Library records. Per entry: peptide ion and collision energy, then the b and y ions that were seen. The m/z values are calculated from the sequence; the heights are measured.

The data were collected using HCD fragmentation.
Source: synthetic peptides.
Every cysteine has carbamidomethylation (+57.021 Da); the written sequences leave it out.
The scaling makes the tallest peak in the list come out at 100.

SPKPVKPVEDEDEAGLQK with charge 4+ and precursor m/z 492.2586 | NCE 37
147.113	21	y1+
157.097	28	b3++
185.092	25	b2+
194.631	2	y3++
258.661	5	y5++
275.171	24	y2+
313.187	25	b3+
367.732	4	b7++
388.255	12	y3+
410.240	5	b4+
417.266	7	b8++
445.277	100	y4+
481.787	13	b9++
509.308	19	b5+
516.314	48	y5+
539.301	31	b10++
603.822	12	b11++
637.403	8	b6+
645.357	8	y6+
661.335	38	b12++
725.857	10	b13++
760.384	3	y7+
761.375	2	b14++
833.524	5	b8+
962.567	3	b9+
1077.594	2	b10+

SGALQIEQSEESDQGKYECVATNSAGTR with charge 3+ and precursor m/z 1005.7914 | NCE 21
145.061	2	b2+
175.119	4	y1+
216.098	31	b3+
329.182	32	b4+
333.188	6	y3+
404.225	5	y4+
457.241	41	b5+
491.257	7	y5+
518.746	2	y10++
570.325	44	b6+
605.300	9	y6+
664.799	2	y12++
699.367	17	b7+
706.348	18	y7+
728.846	6	y13++
757.357	15	y14++
777.385	32	y8+
821.386	14	y15++
827.426	15	b8+
844.392	3	b16++
876.453	10	y9+
878.900	11	y16++
914.458	7	b9+
922.416	19	y17++
925.924	9	b17++
986.937	18	y18++
990.445	19	b18++
1036.484	17	y10+
1043.500	4	b10+
1051.458	20	y19++
1070.460	6	b19++
1094.974	45	y20++
1119.995	13	b20++
1155.513	12	b21++
1159.004	42	y21++
1165.527	10	y11+
1172.543	8	b11+
1206.037	5	b22++
1223.525	100	y22++
1259.575	4	b12+
1263.058	3	b23++
1280.067	76	y23++
1328.590	7	y12+
1342.093	2	b25++
1344.096	38	y24++
1374.602	3	b13+
1400.638	4	y25++
1436.157	2	y26++
1502.661	4	b14+
1641.765	2	y15+

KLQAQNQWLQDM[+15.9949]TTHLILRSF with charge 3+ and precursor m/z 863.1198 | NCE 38
166.086	71	y1+
242.186	15	b2+
253.118	13	y2+
370.245	20	b3+
409.219	27	y3+
441.282	19	b4+
443.269	27	y7++
493.793	10	y8++
522.303	69	y4+
569.341	11	b5+
635.388	100	y5+
683.383	16	b6+
748.472	95	y6+
811.442	35	b7+
885.531	52	y7+
986.578	31	y8+
1087.626	27	y9+

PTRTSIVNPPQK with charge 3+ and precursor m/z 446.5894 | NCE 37
147.113	10	y1+
199.108	2	b2+
228.632	2	b4++
235.142	9	y4++
272.148	20	b5++
275.171	7	y2+
328.690	6	b6++
355.209	7	b3+
372.224	51	y3+
378.224	2	b7++
435.246	5	b8++
456.257	4	b4+
469.277	100	y4+
543.289	65	b5+
583.320	15	y5+
620.854	2	y11++
656.373	82	b6+
682.388	4	y6+
755.441	23	b7+
869.484	18	b8+

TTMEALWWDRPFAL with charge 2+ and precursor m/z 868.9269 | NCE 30
132.102	4	y1+
203.103	16	b2+
203.139	5	y2+
447.260	10	y4+
463.186	9	b4+
534.223	12	b5+
603.361	22	y5+
645.800	6	b10++
647.307	8	b6+
718.388	30	y6+
833.386	5	b7+
904.468	73	y7+
1090.547	100	y8+
1203.631	33	y9+
1274.668	31	y10+
1290.594	10	b10+
1403.711	12	y11+
1534.751	11	y12+

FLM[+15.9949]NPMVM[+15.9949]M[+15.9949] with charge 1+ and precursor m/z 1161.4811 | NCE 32
166.053	14	y1+
261.160	24	b2+
313.089	93	y2+
408.195	29	b3+
412.157	50	y3+
522.238	23	b4+
543.198	7	y4+
619.291	13	b5+
640.250	100	y5+
750.331	22	b6+
849.400	19	b7+

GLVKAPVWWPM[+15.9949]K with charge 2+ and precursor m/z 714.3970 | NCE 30
147.113	9	y1+
171.113	17	b2+
270.181	15	b3+
294.148	9	y2+
391.201	100	y3+
398.276	9	b4+
469.313	45	b5+
480.244	5	y7++
577.280	19	y4+
579.810	19	y9++
629.344	8	y10++
665.434	5	b7+
763.360	12	y5+
851.514	13	b8+
959.481	54	y7+
1030.518	33	y8+
1037.593	31	b9+
1158.613	15	y9+